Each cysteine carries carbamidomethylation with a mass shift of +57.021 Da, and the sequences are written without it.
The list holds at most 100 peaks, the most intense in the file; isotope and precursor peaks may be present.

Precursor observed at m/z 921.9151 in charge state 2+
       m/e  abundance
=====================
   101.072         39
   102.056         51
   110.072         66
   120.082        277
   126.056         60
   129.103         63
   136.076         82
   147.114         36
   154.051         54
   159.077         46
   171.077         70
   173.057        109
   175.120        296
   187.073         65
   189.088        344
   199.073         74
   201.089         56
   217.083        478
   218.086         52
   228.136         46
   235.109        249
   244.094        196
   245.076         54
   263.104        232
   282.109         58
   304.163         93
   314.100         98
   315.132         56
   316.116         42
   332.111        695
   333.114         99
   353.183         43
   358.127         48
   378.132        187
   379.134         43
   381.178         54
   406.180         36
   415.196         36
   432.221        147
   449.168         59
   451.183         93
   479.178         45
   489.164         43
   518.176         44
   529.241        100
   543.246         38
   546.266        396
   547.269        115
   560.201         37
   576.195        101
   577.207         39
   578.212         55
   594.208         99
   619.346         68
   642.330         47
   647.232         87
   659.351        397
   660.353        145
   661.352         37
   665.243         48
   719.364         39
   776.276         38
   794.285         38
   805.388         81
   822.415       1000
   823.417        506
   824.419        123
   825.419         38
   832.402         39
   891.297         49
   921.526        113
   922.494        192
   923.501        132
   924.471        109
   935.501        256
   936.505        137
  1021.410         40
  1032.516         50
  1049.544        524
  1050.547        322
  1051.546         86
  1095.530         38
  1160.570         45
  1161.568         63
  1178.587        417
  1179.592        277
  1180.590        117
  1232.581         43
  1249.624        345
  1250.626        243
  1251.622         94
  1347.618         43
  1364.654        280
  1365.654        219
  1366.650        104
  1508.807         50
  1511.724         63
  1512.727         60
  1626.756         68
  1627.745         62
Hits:
1. SEDFDAENIYLNQER [0.99]
Chemical formula: C78H115N21O31 | Calculated monoisotopic mass: 1841.8068 Da | Precursor error: +4.8 ppm | Bond coverage: 13 of 14 | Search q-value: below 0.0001 | Precursor neutral mass: 1841.816 Da
Assigned peaks: 101.072 [Q immonium], 102.056 [E immonium], 120.082 [F immonium], 136.076 [Y immonium], 159.077 [internal-DA-CO], 175.120 [y1], 187.073 [internal-DA], 189.088 [a2], 199.073 [b2-H2O], 201.089 [internal-AE], 217.083 [b2], 218.086 [b2 13C], 228.136 [internal-NI], 235.109 [internal-DF-CO], 244.094 [internal-EN], 263.104 [internal-DF], 304.163 [y2], 314.100 [b3-H2O], 315.132 [internal-AEN], 316.116 [internal-DAE], 332.111 [b3], 333.114 [b3 13C], 378.132 [internal-DFD], 379.134 [internal-DFD 13C], 415.196 [y3-NH3], 432.221 [y3], 449.168 [internal-DFDA], 451.183 [a4], 479.178 [b4], 529.241 [y4-NH3], 546.266 [y4], 547.269 [y4 13C], 576.195 [b5-H2O], 594.208 [b5], 642.330 [y5-NH3], 647.232 [b6-H2O], 659.351 [y5], 660.353 [y5 13C], 661.352 [y5 13C2], 665.243 [b6], 776.276 [b7-H2O], 794.285 [b7], 805.388 [y6-NH3], 822.415 [y6], 823.417 [y6 13C], 824.419 [y6 13C2], 825.419 [y6 13C3], 935.501 [y7], 936.505 [y7 13C], 1021.410 [b9], 1032.516 [y8-NH3], 1049.544 [y8], 1050.547 [y8 13C], 1051.546 [y8 13C2], 1160.570 [y9-H2O], 1161.568 [y9-NH3], 1178.587 [y9], 1179.592 [y9 13C], 1180.590 [y9 13C2], 1249.624 [y10], 1250.626 [y10 13C], 1251.622 [y10 13C2], 1347.618 [y11-NH3], 1364.654 [y11], 1365.654 [y11 13C], 1366.650 [y11 13C2], 1511.724 [y12], 1512.727 [y12 13C], 1626.756 [y13]

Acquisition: The analysed material came from Candida albicans. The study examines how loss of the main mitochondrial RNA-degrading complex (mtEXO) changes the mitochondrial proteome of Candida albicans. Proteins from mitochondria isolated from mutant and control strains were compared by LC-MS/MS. The proteins were cleaved with trypsin. MS instrument: LTQ Orbitrap Elite | fragmentation: HCD.